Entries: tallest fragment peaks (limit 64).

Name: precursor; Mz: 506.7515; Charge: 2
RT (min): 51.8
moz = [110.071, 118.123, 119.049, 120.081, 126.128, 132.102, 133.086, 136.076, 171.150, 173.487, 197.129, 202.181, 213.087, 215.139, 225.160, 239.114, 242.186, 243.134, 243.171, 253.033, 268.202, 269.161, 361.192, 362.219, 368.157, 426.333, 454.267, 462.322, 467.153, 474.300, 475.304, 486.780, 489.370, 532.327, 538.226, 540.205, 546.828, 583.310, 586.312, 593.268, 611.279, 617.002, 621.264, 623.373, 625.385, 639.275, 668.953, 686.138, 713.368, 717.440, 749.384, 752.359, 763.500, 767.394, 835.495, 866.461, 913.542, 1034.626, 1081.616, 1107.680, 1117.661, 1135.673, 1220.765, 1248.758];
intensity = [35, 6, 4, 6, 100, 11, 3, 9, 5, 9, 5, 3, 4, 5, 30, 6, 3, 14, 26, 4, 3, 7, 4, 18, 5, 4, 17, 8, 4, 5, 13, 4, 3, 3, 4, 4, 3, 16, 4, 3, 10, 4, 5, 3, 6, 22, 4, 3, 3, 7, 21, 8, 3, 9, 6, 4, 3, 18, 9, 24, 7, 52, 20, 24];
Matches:
1. THEDGVLEL (prob. 0.99)
Elemental formula: C43H69N11O17
Precursor mass error: +1.1 ppm
Intensity explained: 17%
From protein: Branched-chain-amino-acid aminotransferase, mitochondrial (BCAT2, O15382)
Organism: Homo sapiens
Neutral mass: 1011.488 Da
Residues the ladder does not order: T1-H2, D4-G5
Interpreted peaks:
110.071	imm H
132.102	y1
239.114	b2
243.134	y2-H2O
368.157	b3
540.205	b5
611.279	a6
621.264	b6-H2O
639.275	b6
752.359	b7

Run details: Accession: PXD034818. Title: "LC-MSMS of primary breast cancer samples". The sample is from Homo sapiens. The sample: material: primary breast tumour tissue; clinical group: breast cancer; treatment: none (no chemotherapy before resection); extract: MHC class I-associated peptides. These peptides were analyzed without prior protease digestion. Instrument: Orbitrap Fusion.